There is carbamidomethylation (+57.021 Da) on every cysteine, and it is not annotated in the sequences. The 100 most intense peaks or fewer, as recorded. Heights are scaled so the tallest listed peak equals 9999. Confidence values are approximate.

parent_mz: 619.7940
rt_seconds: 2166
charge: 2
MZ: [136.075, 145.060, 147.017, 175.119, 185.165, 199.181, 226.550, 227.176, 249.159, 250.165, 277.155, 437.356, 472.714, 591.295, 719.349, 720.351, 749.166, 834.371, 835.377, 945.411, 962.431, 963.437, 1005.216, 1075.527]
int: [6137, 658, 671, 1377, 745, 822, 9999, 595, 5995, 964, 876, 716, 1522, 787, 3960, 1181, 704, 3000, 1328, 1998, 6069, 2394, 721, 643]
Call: YIQDGATWER
Probability correct: 99%
Alternatives: none in contention
Modified residues: none
Precursor mass error: +0.6 ppm
Cleavages seen: 6 of 9
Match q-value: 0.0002
Measured neutral mass: 1237.573 Da
Order not fixed by the main ion series: G5-A6, T7-E9
Assigned peaks:
136.075	Y immonium
175.119	y(1)
249.159	a(2)
250.165	a(2) M+1
277.155	b(2)
472.714	y(8)-H2O 2+
591.295	y(4)
719.349	y(6)
720.351	y(6) M+1
834.371	y(7)
835.377	y(7) M+1
945.411	y(8)-NH3
962.431	y(8)
963.437	y(8) M+1
1075.527	y(9)

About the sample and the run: The sample originates from Fomitopsis pinicola. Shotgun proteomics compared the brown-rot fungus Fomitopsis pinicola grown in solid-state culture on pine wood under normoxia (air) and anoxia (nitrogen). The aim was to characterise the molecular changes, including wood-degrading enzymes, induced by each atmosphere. Proteolysis: trypsin. Data acquired on Orbitrap Exploris 480.